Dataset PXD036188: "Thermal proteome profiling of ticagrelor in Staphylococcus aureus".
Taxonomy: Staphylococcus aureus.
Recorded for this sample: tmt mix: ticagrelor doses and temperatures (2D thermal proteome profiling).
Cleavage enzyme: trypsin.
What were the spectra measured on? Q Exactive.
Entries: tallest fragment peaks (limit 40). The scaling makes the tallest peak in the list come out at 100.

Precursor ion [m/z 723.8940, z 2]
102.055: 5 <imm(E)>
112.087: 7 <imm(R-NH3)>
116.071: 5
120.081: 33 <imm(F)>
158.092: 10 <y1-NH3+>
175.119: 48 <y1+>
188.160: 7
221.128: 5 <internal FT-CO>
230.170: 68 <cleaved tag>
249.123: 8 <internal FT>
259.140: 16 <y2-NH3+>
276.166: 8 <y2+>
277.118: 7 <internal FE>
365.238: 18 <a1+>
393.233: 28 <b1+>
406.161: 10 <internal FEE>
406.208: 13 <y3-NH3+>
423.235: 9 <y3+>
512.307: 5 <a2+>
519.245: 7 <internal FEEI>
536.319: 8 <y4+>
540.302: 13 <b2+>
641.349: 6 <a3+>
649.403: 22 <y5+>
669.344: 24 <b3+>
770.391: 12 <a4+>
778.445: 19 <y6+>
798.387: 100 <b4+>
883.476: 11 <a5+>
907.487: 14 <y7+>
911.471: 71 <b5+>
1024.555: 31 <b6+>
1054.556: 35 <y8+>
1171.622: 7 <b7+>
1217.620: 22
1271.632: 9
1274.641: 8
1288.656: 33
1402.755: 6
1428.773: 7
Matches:
- [TMT6plex]-YFEEIIFTR (confidence 99%)
Modified residues: a TMT 6/10/11-plex tag on the N-terminus
Elemental formula: C67[13C]4H104N13[15N]O18
Calculated mass: 1445.7758 Da
Share of listed intensity explained: 87%
Cleavages seen: 8 of 8
From protein: Probable cysteine desulfurase (csd, P63518)
Location: 87-95
Organism: Staphylococcus aureus
Observed mass: 1445.773 Da
Stretches of unproven order: none